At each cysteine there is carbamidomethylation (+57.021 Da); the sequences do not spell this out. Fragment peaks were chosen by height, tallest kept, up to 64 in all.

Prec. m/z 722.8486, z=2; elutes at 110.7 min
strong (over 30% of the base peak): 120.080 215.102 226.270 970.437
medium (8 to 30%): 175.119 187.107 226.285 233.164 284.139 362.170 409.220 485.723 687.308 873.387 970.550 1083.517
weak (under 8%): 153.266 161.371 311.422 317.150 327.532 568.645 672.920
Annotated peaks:
175.119	y1
409.220	y3
687.308	y5
873.387	y6
970.437	y7
485.723	y7++
1083.517	y8
215.102	b2
362.170	b3
187.107	a2
284.139	PW internal
120.080	imm F
Sequence: DVFLPWYN(+0.98)AYR (near certain)
Share of listed intensity explained: 72%; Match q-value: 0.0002; Organism: Chlamydomonas reinhardtii; Neutral mass: 1443.683 Da; Order not fixed by the main ion series: D1-V2, Y7-N8, A9-Y10

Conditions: The study's record names Synechocystis sp. PCC 6803 and Chlamydomonas reinhardtii. Enzymatic digestion was performed using trypsin. Tandem mass spectra were obtained by HCD.